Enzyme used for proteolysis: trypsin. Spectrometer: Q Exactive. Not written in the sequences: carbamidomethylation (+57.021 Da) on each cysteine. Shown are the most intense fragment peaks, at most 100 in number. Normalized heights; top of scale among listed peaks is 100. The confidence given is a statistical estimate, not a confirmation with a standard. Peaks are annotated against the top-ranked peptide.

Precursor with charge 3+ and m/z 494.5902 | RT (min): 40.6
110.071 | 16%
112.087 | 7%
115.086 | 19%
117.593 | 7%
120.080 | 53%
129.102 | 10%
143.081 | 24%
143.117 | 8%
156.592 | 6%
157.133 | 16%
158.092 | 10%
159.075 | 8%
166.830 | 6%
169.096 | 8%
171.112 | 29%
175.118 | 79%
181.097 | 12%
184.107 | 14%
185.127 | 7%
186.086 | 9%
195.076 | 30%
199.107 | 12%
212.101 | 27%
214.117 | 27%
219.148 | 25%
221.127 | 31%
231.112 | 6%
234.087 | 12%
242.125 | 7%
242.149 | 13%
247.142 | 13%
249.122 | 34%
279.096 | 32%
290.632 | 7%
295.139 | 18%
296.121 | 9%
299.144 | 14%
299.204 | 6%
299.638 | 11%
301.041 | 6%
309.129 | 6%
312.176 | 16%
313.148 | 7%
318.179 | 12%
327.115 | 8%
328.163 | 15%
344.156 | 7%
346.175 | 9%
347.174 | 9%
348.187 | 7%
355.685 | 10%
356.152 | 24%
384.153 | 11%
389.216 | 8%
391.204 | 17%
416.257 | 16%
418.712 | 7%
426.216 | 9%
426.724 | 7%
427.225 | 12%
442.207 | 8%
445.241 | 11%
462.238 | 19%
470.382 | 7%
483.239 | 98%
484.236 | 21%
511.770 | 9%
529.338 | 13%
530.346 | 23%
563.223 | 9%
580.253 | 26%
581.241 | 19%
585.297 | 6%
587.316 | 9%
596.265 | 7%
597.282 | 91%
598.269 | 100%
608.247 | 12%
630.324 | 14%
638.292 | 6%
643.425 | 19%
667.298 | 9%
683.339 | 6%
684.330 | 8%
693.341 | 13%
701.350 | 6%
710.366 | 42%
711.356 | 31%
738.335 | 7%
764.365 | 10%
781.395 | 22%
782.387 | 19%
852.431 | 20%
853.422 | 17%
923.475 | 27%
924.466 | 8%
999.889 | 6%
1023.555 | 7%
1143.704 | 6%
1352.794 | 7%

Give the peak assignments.
H immonium (110.071); R-NH3 immonium (112.087); AA-CO internal (115.086); F immonium (120.080); AA internal (143.081); VA-CO internal (143.117); y2++ (156.592); AL-CO internal (157.133); y1-NH3 (158.092); VA internal (171.112); y1 (175.118); PT-H2O internal (181.097); a2 (184.107); AL internal (185.127); b2-NH3 (195.076); PT internal (199.107); b2 (212.101); AAA internal (214.117); FV-CO internal (219.148); TF-CO internal (221.127); TF-H2O internal (231.112); y4++ (242.125); VAA internal (242.149); FV internal (247.142); TF internal (249.122); y5-NH3++ (290.632); b3-H2O (295.139); b3-NH3 (296.121); y5++ (299.144); GNH internal (309.129); y2 (312.176); b3 (313.148); FVA internal (318.179); PTF-H2O internal (328.163); PTF internal (346.175); y6-NH3++ (347.174); TFV internal (348.187); y6++ (355.685); FVAA internal (389.216); y7++ (391.204); y3 (426.216); y8++ (426.724); b4-H2O (442.207); PTFV internal (445.241); y9++ (462.238); y4 (483.239); y10++ (511.770); y5-NH3 (580.253); PTFVAA internal (587.316); y5 (597.282); b6 (630.324); b7-H2O (683.339); b7-NH3 (684.330); y6-NH3 (693.341); b7 (701.350); y6 (710.366); y7-NH3 (764.365); y7 (781.395); y8 (852.431); y9 (923.475)

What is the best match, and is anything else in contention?
NPTFVAAALNGNHR [very high]